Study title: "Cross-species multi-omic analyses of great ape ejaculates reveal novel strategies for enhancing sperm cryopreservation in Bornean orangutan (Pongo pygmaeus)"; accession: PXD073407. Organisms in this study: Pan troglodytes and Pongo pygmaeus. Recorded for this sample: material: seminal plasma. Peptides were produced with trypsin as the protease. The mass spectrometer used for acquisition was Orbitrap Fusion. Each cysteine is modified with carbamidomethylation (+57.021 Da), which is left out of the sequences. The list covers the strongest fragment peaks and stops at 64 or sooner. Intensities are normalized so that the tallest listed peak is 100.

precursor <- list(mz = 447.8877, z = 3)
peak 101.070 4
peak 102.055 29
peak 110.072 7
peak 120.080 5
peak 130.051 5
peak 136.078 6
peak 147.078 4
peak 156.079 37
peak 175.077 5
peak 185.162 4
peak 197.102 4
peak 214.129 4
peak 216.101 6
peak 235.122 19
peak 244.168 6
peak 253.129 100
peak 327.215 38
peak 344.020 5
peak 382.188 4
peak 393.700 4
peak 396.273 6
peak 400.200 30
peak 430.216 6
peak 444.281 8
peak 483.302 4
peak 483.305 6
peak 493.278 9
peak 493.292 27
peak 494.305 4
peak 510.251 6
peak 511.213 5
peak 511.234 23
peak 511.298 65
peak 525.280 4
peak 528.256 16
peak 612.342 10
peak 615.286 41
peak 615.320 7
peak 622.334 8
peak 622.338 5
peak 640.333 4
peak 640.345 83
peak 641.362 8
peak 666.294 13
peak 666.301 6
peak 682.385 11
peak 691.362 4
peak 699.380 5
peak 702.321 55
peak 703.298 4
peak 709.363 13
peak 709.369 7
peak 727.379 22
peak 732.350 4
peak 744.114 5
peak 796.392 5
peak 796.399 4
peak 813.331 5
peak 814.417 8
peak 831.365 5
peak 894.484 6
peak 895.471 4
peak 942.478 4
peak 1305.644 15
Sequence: GRLPSESSQFPH
Probability: 99%
Precursor neutral mass: 1340.641 Da
Order not shown by the fragments: G1-R2, P4-S5
Explained peaks: y1 at 156.079 | y2 at 253.129 | y3 at 400.200 | y4 at 528.256 | y5 at 615.286 | y6 at 702.321 | y7 at 831.365 | b2 at 214.129 | b3 at 327.215 | b5 at 511.298 | b6 at 640.345 | b7 at 727.379 | b8 at 814.417 | b9 at 942.478 | y2-H2O at 235.122 | y3-H2O at 382.188 | y4-H2O at 510.251 | y4-NH3 at 511.234 | b2-NH3 at 197.102 | b5-H2O at 493.292 | b6-H2O at 622.334 | b7-H2O at 709.363 | b8-H2O at 796.392 | a5 at 483.305 | a7 at 699.380 | Imm-Q at 101.070 | Imm-E at 102.055 | Imm-H at 110.072 | Imm-F at 120.080